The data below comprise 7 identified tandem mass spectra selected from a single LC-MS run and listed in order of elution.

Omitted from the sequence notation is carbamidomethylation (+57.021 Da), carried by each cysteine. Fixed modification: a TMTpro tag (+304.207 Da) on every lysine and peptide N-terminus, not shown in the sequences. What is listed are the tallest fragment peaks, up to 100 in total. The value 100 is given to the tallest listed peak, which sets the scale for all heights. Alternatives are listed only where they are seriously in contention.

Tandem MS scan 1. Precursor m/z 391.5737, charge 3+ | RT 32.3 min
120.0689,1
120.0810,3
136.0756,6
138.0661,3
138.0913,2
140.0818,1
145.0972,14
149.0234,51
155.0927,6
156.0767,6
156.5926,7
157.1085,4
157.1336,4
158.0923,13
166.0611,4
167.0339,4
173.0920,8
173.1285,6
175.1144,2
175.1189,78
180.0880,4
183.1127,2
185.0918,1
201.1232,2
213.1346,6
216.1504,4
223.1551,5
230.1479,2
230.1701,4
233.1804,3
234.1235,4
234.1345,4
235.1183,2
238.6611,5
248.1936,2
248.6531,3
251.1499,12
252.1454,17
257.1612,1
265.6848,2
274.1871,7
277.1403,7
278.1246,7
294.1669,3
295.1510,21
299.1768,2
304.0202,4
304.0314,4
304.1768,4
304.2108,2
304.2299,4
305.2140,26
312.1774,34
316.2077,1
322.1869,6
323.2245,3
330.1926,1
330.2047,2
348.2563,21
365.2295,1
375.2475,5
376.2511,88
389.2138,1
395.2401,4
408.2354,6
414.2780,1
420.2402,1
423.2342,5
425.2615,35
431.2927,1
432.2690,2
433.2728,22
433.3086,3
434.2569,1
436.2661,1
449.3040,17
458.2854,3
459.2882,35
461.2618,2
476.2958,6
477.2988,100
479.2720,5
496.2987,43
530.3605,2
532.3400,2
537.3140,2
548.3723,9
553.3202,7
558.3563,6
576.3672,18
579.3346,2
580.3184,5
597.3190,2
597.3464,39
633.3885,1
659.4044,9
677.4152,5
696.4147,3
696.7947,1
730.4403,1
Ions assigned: 175.12 = y1 +R | 312.18 = y2 +H | 156.59 = y2++ | 425.26 = y3 +L | 213.13 = y3++ | 496.30 = y4 +A | 248.65 = y4++ | 597.35 = y5 +T | 299.18 = y5++ | 696.41 = y6 +V | 376.25 = b1 +A | 477.30 = b2 +T | 576.37 = b3 +V | 677.42 = b4 +T | 157.11 = y1-H2O | 158.09 = y1-NH3 | 294.17 = y2-H2O | 295.15 = y2-NH3 | 408.24 = y3-NH3 | 479.27 = y4-NH3 | 579.33 = y5-H2O | 580.32 = y5-NH3 | 459.29 = b2-H2O | 558.36 = b3-H2O | 659.40 = b4-H2O | 730.44 = b5-H2O | 348.26 = a1 | 449.30 = a2 | 548.37 = a3 | 145.10 = int. TA-CO | 173.09 = int. TA | 173.13 = int. TV-CO | 183.11 = int. TV-H2O | 201.12 = int. TV | 223.16 = int. LH-CO | 251.15 = int. LH | 322.19 = int. ALH | 423.23 = int. TALH | 305.21 = whole tag
Peptide: ATVTALHR
ID confidence: almost certain
Precursor error: -0.4 ppm | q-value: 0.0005 | Peptide ends: one end was not made by the enzyme | Stretches of unproven order: none

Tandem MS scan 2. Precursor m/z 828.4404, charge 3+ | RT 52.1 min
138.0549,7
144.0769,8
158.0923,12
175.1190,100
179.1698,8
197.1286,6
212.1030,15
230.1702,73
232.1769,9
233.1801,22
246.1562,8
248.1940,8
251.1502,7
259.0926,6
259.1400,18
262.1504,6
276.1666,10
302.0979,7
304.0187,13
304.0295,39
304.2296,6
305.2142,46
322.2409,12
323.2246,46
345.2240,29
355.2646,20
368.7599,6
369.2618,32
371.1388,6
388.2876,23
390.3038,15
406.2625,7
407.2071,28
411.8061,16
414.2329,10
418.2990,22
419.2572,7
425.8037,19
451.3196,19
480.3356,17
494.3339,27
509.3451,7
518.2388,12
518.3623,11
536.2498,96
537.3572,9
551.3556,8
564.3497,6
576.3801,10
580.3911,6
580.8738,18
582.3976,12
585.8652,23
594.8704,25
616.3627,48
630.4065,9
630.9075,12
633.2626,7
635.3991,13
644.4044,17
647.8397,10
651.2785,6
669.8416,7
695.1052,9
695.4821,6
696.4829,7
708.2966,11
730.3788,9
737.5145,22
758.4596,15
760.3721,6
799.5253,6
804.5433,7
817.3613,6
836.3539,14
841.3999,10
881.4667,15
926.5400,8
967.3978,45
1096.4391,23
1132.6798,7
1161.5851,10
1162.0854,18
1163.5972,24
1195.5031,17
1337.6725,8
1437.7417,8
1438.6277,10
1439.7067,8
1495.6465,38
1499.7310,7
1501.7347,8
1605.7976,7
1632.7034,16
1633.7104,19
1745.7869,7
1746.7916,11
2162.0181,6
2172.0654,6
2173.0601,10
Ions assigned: 175.12 = y1 +R | 276.17 = y2 +T | 407.21 = y3 +M | 536.25 = y4 +E | 651.28 = y5 +D | 708.30 = y6 +G | 836.35 = y7 +Q | 967.40 = y8 +M | 1096.44 = y9 +E | 1195.50 = y10 +V | 1438.63 = y13 +GSV | 1495.65 = y14 +G | 1632.70 = y15 +H | 1745.79 = y16 +I | 737.51 = b1 +K | 369.26 = b1++ | 425.80 = b2++ +I | 494.33 = b3++ +H | 551.36 = b5++ +GG | 594.87 = b6++ +S | 644.40 = b7++ +V | 758.46 = b9++ +VE | 158.09 = y1-NH3 | 259.14 = y2-NH3 | 518.24 = y4-H2O | 633.26 = y5-H2O | 585.87 = b6-H2O++ | 635.40 = b7-H2O++ | 251.15 = int. IH | 302.10 = int. GDE | 305.21 = whole tag | 1633.71 = y15 isotope | 1746.79 = y16 isotope
Peptide: KIHGGSVVEMQGDEMTR isolated at M+1
ID confidence: almost certain
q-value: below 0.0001 | Stretches of unproven order: none

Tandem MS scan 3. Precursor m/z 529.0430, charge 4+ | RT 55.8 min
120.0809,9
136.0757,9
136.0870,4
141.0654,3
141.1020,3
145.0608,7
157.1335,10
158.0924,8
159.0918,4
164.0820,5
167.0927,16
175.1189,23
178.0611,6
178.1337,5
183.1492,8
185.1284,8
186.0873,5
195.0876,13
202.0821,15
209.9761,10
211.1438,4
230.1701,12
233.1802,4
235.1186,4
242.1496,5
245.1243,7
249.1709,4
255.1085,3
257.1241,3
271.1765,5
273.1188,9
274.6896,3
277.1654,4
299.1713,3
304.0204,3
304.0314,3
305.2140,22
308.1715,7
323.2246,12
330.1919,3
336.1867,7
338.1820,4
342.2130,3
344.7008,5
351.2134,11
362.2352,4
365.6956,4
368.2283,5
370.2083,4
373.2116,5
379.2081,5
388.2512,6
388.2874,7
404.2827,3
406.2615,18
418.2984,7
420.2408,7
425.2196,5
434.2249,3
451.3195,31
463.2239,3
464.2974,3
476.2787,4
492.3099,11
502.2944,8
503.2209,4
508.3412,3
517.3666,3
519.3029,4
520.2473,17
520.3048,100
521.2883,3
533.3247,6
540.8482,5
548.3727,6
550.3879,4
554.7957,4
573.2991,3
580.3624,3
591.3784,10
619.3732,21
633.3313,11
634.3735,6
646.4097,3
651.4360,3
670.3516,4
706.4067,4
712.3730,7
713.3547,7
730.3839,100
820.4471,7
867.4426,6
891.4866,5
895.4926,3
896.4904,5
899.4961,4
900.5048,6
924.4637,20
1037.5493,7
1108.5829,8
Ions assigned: 175.12 = y1 +R | 463.22 = y5 | 520.25 = y6 +G | 633.33 = y7 +L | 730.38 = y8 +P | 365.70 = y8++ | 867.44 = y9 +H | 434.22 = y9++ | 924.46 = y10 +G | 1037.55 = y11 +L | 1108.58 = y12 +A | 554.80 = y12++ | 406.26 = b1 +T | 520.30 = b2 +N | 619.37 = b3 +V | 706.41 = b4 +S | 820.45 = b6 +GG | 891.49 = b7 +A | 158.09 = y1-NH3 | 245.12 = y2-NH3 | 503.22 = y6-NH3 | 712.37 = y8-H2O | 713.35 = y8-NH3 | 425.22 = y9-H2O++ | 502.29 = b2-H2O | 492.31 = a2 | 591.38 = a3 | 145.06 = int. SG | 157.13 = int. AI-CO | 167.09 = int. GH-CO | 183.15 = int. PL-CO | 185.13 = int. AI | 186.09 = int. GGA | 195.09 = int. GH | 202.08 = int. SGG | 211.14 = int. PL | 235.12 = int. HP | 242.15 = int. GAI | 273.12 = int. SGGA | 299.17 = int. GGAI | 308.17 = int. LGH | 379.21 = int. ALGH | 305.21 = whole tag
Peptide: TNVSGGAIALGHPLGGSGSR isolated at M+1
ID confidence: almost certain
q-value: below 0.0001 | Stretches of unproven order: G16-S19

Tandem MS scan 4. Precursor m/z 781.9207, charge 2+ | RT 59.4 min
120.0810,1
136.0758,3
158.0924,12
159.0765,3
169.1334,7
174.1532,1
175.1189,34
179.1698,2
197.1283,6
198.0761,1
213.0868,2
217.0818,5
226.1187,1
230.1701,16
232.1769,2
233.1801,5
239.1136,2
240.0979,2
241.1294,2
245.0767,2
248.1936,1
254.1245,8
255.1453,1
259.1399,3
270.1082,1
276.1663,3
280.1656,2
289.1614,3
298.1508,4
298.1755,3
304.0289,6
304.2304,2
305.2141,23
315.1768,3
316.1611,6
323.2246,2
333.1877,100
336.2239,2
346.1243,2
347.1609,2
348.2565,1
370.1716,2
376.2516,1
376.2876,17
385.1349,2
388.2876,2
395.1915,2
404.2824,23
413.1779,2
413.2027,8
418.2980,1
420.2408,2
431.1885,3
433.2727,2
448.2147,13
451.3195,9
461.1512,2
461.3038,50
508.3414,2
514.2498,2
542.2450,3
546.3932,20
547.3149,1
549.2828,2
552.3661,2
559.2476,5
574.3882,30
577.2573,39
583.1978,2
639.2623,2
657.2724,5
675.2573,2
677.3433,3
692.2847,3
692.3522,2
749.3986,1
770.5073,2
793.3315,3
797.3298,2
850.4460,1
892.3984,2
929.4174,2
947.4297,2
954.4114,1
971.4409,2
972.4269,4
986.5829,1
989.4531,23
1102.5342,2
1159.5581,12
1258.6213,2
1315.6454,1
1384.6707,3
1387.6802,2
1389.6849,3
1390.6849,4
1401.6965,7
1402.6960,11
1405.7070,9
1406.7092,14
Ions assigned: 175.12 = y1 +R | 276.17 = y2 +T | 333.19 = y3 +G | 448.21 = y4 +N(deam) | 577.26 = y5 +E | 692.28 = y6 +D | 793.33 = y7 +T | 892.40 = y8 +V | 989.45 = y9 +P | 1102.53 = y10 +I | 1159.56 = y11 +G | 404.28 = b1 +V | 461.30 = b2 +G | 574.39 = b3 +I | 770.51 = b5 +PV | 986.58 = b7 +TD | 158.09 = y1-NH3 | 259.14 = y2-NH3 | 315.18 = y3-H2O | 316.16 = y3-NH3 | 431.19 = y4-NH3 | 559.25 = y5-H2O | 675.26 = y6-NH3 | 971.44 = y9-H2O | 972.43 = y9-NH3 | 376.29 = a1 | 546.39 = a3 | 159.08 = int. GT | 169.13 = int. PV-CO | 197.13 = int. PV | 217.08 = int. TD | 245.08 = int. DE | 280.17 = int. PVT-H2O | 298.18 = int. PVT | 346.12 = int. TDE | 413.20 = int. PVTD | 461.15 = int. TDEN(deam) | 542.25 = int. PVTDE | 657.27 = int. PVTDEN(deam) | 305.21 = whole tag
Peptide: VGIPVTDEN(deam)GTR
ID confidence: almost certain
Precursor error: -0.3 ppm | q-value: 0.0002 | Stretches of unproven order: none

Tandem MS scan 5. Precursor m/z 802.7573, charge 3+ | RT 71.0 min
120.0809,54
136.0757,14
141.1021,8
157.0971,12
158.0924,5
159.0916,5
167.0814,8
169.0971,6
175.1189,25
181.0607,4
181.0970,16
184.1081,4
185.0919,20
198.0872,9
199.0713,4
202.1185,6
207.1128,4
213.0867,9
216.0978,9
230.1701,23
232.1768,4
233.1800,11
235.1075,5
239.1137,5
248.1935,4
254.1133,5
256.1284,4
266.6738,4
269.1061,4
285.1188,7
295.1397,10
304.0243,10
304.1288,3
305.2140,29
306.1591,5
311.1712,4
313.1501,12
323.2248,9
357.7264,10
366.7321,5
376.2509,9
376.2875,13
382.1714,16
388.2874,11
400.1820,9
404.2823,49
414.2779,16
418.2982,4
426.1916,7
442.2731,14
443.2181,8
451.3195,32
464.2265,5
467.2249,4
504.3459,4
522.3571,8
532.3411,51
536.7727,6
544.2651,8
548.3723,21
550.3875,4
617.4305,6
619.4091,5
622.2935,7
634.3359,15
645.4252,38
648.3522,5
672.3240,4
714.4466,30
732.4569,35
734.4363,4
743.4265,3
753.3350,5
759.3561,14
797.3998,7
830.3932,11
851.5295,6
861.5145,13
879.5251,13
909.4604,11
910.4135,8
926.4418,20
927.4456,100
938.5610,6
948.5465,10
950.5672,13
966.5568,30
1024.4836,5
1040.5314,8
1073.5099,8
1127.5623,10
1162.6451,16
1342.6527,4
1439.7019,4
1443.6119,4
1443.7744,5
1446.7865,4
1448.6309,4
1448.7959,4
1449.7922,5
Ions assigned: 175.12 = y1 +R | 306.16 = y2 +M | 443.22 = y3 +H | 544.27 = y4 +T | 672.32 = y5 +Q | 759.36 = y6 +S | 830.39 = y7 +A | 927.45 = y8 +P | 464.23 = y8++ | 1040.53 = y9 +L | 1127.56 = y10 +S | 1342.65 = y12 +SQ | 1439.70 = y13 +P | 404.28 = b1 +V | 532.34 = b2 +Q | 645.43 = b3 +L | 732.46 = b4 +S | 879.53 = b5 +F | 966.56 = b6 +S | 158.09 = y1-NH3 | 426.19 = y3-NH3 | 910.41 = y8-NH3 | 714.45 = b4-H2O | 861.51 = b5-H2O | 948.55 = b6-H2O | 376.29 = a1 | 504.35 = a2 | 617.43 = a3 | 851.53 = a5 | 938.56 = a6 | 141.10 = int. PA-CO | 157.10 = int. SP-CO | 167.08 = int. SP-H2O | 169.10 = int. PA | 185.09 = int. SP | 198.09 = int. SQ-H2O | 207.11 = int. SF-CO | 216.10 = int. SQ | 235.11 = int. SF | 239.11 = int. TH | 256.13 = int. PAS | 269.11 = int. HM | 295.14 = int. PSQ-H2O | 313.15 = int. PSQ | 400.18 = int. SPSQ | 622.29 = int. PASQTH | 120.08 = imm F | 305.21 = whole tag
Peptide: VQLSFSPSQSLPASQTHMR isolated at M+1
ID confidence: almost certain
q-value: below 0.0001 | Stretches of unproven order: S8-Q9

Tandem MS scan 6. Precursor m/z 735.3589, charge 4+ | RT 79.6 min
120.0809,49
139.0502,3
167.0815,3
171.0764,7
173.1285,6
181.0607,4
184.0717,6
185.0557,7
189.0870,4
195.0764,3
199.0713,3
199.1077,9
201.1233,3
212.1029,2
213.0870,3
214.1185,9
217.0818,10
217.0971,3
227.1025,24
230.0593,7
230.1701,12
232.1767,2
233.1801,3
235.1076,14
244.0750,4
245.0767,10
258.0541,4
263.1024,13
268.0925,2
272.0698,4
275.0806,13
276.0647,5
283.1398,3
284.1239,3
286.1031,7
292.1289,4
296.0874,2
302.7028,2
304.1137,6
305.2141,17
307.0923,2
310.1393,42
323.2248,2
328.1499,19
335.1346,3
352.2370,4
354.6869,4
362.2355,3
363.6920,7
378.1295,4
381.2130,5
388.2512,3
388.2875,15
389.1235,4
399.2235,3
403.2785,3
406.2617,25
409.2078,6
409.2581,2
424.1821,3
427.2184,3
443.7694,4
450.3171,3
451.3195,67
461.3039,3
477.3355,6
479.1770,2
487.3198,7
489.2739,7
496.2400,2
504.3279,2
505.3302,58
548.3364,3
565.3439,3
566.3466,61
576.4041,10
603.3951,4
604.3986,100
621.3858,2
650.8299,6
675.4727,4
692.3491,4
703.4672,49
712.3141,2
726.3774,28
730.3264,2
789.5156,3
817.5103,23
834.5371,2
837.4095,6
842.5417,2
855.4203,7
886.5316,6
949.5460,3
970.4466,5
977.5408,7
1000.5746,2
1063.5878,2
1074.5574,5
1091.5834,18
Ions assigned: 451.32 = y1 +K | 566.35 = y2 +D | 726.38 = y3 +C | 363.69 = y3++ | 855.42 = y4 +E | 970.45 = y5 +D | 406.26 = b1 +T | 505.33 = b2 +V | 604.40 = b3 +V | 703.47 = b4 +V | 817.51 = b5 +N | 977.54 = b6 +C | 1091.58 = b7 +N | 548.34 = y2-H2O | 354.69 = y3-H2O++ | 837.41 = y4-H2O | 487.32 = b2-H2O | 1074.56 = b7-NH3 | 477.34 = a2 | 576.40 = a3 | 675.47 = a4 | 789.52 = a5 | 949.55 = a6 | 1063.59 = a7 | 171.08 = int. ST-H2O | 173.13 = int. TV-CO | 189.09 = int. ST | 199.07 = int. TD-H2O | 199.11 = int. PE-CO | 201.12 = int. TV | 212.10 = int. NP | 214.12 = int. VN | 217.08 = int. TD | 227.10 = int. PE | 235.11 = int. DF-CO | 245.08 = int. DE | 263.10 = int. DF | 275.08 = int. NC | 276.06 = int. CD | 286.10 = int. STD-H2O | 304.11 = int. STD | 310.14 = int. PET-H2O | 328.15 = int. PET | 378.13 = int. DFD | 389.12 = int. NCN | 427.22 = int. PETV | 479.18 = int. TDFD | 120.08 = imm F | 305.21 = whole tag
Peptide: TVVVNCNPETVSTDFDECDK isolated at M+1
ID confidence: almost certain
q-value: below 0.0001 | Stretches of unproven order: P8-F15

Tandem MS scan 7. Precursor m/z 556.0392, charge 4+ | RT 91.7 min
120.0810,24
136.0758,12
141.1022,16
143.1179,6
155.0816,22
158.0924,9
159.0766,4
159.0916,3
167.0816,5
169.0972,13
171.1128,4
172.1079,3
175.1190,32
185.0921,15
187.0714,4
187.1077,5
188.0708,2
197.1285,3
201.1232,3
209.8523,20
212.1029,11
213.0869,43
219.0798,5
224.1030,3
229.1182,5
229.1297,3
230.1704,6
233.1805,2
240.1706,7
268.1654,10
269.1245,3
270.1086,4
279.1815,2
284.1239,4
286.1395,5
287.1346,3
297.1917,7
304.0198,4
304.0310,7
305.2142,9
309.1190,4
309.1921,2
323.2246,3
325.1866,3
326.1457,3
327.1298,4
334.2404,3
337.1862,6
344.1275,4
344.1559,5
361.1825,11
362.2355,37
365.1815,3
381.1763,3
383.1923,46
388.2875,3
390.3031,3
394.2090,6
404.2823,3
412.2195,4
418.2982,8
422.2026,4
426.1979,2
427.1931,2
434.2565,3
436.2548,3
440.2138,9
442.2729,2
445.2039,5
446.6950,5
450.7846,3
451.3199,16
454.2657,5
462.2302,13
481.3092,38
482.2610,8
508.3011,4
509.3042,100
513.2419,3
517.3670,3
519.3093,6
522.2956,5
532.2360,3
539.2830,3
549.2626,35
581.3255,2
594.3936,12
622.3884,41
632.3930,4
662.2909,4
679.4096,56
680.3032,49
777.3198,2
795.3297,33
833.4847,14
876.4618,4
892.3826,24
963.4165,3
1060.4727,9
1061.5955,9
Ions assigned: 175.12 = y1 +R | 361.18 = y3 +GE | 462.23 = y4 +T | 549.26 = y5 +S | 680.30 = y6 +M | 795.33 = y7 +D | 892.38 = y8 +P | 446.70 = y8++ | 963.42 = y9 +A | 1060.47 = y10 +P | 362.24 = b1 +G | 509.30 = b2 +F | 622.39 = b3 +I | 679.41 = b4 +G | 833.48 = b6 +PG | 1061.60 = b8 +ID | 158.09 = y1-NH3 | 287.13 = y2-NH3 | 344.16 = y3-NH3 | 445.20 = y4-NH3 | 532.24 = y5-NH3 | 662.29 = y6-H2O | 777.32 = y7-H2O | 334.24 = a1 | 481.31 = a2 | 594.39 = a3 | 141.10 = int. PA-CO | 143.12 = int. IG-CO | 155.08 = int. GP | 159.08 = int. TG | 169.10 = int. PA | 171.11 = int. IG | 185.09 = int. PD-CO | 187.07 = int. GE | 197.13 = int. VP | 201.12 = int. ID-CO | 212.10 = int. GPG | 213.09 = int. PD | 219.08 = int. MS | 229.12 = int. ID | 268.17 = int. IGP | 284.12 = int. APD | 286.14 = int. GID | 325.19 = int. IGPG | 344.13 = int. PDM | 381.18 = int. PAPD | 383.19 = int. PGID | 482.26 = int. PGIDV | 120.08 = imm F | 305.21 = whole tag
Peptide: GFIGPGIDVPAPDMSTGER isolated at M+1
ID confidence: almost certain
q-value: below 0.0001 | Stretches of unproven order: P5-G6, I7-D8, G17-E18

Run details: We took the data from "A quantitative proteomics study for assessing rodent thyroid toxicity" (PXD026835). Taxonomy: Rattus norvegicus. Male Wistar rats were fed the direct thyroid toxicant propylthiouracil or the indirect toxicant phenytoin at two doses for 2 or 4 weeks, or 4 weeks plus 2 weeks recovery, with vehicle-diet controls, to study thyroid toxicity by multi-omics. Liver and thyroid proteomes were measured in TMTpro 16-plex mixes, each combining treatment groups, controls and a pooled reference. The runs here are the two fractions of one liver TMT mix. Experimental condition: strain: Wistar (RjHan:WI), male; material: liver; fraction: 2. Digested with trypsin. Fragmentation by HCD; spectra measured on Q Exactive HF.